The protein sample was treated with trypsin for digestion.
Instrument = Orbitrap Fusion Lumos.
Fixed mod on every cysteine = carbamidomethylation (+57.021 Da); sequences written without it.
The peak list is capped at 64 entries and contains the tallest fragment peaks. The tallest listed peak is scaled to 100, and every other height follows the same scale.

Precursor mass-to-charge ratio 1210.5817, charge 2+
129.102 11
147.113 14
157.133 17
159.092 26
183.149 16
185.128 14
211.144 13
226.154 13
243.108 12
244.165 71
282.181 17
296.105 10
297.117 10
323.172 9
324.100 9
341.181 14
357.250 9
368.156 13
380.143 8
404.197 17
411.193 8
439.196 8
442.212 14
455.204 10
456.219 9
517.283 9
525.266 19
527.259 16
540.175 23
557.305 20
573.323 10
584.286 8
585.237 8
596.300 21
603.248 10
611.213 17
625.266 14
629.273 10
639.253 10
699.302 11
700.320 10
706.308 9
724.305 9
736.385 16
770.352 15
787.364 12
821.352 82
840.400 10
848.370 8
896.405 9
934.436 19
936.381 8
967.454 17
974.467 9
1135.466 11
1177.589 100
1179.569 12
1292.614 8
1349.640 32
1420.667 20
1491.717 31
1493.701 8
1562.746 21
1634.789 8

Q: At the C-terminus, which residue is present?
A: Residue: lysine (K).

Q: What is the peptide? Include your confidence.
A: ALSSWGNAAAAAGDPIACYTDIPK (0.99)

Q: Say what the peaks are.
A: 147.113 -> y(1) | 244.165 -> y(2) | 357.250 -> y(3) | 573.323 -> y(5) | 736.385 -> y(6) | 967.454 -> y(8) | 1177.589 -> y(10) | 1292.614 -> y(11) | 1349.640 -> y(12) | 1420.667 -> y(13) | 1491.717 -> y(14) | 1562.746 -> y(15) | 185.128 -> b(2) | 787.364 -> b(8) | 129.102 -> y(1)-H2O | 226.154 -> y(2)-H2O | 341.181 -> b(4)-H2O | 527.259 -> b(5)-H2O | 584.286 -> b(6)-H2O | 699.302 -> b(7)-NH3 | 770.352 -> b(8)-NH3 | 840.400 -> b(9)-H2O | 157.133 -> a(2) | 183.149 -> internal PI-CO | 211.144 -> internal PI | 243.108 -> internal GNA | 282.181 -> internal PIA | 296.105 -> internal CY-CO | 324.100 -> internal CY | 380.143 -> internal YTD | 442.212 -> internal PIAC | 540.175 -> internal CYTD | 159.092 -> W immonium

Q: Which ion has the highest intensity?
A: Peak m/z 1177.589 -> y(10): the last 10 residues (PIACYTDIPK), charge 1+.